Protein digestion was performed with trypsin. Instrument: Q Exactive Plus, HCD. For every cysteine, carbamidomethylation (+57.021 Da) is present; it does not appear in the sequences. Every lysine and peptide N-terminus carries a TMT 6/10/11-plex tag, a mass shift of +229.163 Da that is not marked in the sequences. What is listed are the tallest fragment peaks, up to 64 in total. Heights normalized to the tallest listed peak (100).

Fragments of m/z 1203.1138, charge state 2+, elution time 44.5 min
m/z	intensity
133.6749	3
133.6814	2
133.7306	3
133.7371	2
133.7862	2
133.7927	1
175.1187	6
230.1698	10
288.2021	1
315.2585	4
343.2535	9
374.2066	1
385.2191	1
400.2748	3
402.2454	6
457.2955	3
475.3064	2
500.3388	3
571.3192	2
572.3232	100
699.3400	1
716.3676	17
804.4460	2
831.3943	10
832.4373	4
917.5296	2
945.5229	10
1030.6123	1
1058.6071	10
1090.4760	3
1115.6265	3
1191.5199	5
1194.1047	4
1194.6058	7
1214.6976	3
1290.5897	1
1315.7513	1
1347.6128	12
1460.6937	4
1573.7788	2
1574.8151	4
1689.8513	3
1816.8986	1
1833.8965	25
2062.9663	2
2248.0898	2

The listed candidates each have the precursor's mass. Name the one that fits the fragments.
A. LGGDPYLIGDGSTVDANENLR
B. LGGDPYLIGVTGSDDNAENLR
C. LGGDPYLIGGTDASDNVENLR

Candidate B: LGGDPYLIGVTGSDDNAENLR.

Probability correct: 99%
Fragment ions:
572.3232  b4
1833.8965  y17
716.3676  y6
1347.6128  y13
831.3943  y7
230.1698  cleaved tag
1058.6071  b8
945.5229  b7
343.2535  b1
1194.6058  p-NH3^2
175.1187  y1
402.2454  y3
1191.5199  y11
315.2585  a1
832.4373  b6
1194.1047  p-H2O^2
1460.6937  y14
1574.8151  b14
1689.8513  b15
1214.6976  b10
400.2748  b2
1090.4760  y10
457.2955  b3
1115.6265  b9
1573.7788  y15
917.5296  a7
804.4460  a6
2062.9663  y20
288.2021  y2
385.2191  y3-NH3
699.3400  y6-NH3
1315.7513  b11
1290.5897  y12
1030.6123  a8
374.2066  int(PYL)